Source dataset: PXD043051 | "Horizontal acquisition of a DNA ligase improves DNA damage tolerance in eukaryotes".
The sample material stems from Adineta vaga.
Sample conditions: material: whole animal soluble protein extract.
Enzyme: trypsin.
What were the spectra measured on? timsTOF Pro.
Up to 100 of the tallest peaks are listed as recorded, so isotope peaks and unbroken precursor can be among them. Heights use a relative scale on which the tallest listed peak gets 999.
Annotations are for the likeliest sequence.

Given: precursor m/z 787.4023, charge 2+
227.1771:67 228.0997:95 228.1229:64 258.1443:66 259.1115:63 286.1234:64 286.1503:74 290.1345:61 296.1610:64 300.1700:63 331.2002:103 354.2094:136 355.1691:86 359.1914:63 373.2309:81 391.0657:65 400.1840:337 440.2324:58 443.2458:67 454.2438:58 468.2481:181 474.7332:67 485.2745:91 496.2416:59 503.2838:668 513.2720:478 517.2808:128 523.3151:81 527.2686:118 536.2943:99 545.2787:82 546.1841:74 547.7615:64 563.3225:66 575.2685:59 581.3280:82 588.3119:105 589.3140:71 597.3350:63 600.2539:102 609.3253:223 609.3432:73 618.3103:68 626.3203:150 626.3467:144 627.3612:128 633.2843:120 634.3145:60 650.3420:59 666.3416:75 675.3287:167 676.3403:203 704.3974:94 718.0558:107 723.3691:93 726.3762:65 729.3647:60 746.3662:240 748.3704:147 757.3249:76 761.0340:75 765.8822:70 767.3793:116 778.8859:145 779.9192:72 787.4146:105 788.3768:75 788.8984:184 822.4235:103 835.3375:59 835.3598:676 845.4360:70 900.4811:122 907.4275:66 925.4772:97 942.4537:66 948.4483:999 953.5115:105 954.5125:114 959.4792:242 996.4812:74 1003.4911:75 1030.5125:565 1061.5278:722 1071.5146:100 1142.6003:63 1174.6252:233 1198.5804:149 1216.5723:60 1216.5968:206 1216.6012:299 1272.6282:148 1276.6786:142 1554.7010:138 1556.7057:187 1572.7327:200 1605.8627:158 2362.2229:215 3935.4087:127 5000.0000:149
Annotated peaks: y5 = 503.2838; y6 = 618.3103; y7 = 675.3287; y8 = 835.3598; y9 = 948.4483; y9²⁺ = 474.7332; y10 = 1061.5278; y11 = 1174.6252; b4 = 400.1840; b5 = 513.2720; b6 = 626.3467; b10 = 1071.5146; y5-H2O = 485.2745; b5-NH3 = 496.2416; b6-NH3 = 609.3253; a3 = 258.1443; prec-NH3²⁺ = 778.8859
Leading candidate: GDINLLLC[Carbamidomethyl]GDPSTAK [confident, 99%]
Formula: C66H112N18O24S
Monoisotopic mass: 1572.7818 Da
Error: +5.3 ppm
Backbone bonds with an ion: 7 of 14
Order not shown by the fragments: G1-N4, P11-K15